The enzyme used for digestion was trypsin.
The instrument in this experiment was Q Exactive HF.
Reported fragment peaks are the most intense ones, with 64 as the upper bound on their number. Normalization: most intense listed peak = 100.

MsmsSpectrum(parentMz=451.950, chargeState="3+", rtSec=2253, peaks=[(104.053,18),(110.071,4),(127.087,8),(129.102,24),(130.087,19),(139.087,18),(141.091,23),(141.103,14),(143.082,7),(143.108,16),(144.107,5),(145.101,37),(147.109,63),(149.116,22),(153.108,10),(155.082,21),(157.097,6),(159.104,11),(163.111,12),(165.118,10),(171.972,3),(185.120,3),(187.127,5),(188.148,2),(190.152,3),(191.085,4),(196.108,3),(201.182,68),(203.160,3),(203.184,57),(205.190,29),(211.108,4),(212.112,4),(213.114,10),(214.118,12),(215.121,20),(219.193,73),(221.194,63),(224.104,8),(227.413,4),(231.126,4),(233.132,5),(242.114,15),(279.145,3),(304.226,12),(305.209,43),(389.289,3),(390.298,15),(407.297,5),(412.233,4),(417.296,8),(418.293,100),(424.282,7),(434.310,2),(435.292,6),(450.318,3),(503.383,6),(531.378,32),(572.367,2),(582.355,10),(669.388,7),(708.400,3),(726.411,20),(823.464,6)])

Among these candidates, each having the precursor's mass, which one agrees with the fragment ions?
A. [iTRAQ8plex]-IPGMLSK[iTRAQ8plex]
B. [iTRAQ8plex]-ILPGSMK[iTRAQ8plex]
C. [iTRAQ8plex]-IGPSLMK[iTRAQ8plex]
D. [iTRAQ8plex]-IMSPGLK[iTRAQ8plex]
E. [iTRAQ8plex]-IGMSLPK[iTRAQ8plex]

(B)

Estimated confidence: confident
Ion assignments: b1 = 418.293, whole tag = 305.209, b2 = 531.378, y4 = 726.411, imm(M) = 104.053, internal PGS = 242.114, a1 = 390.298, y2 = 582.355, internal PGS-H2O = 224.104, y3 = 669.388, y5 = 823.464, a2 = 503.383, y5^2 = 412.233, y4-H2O = 708.400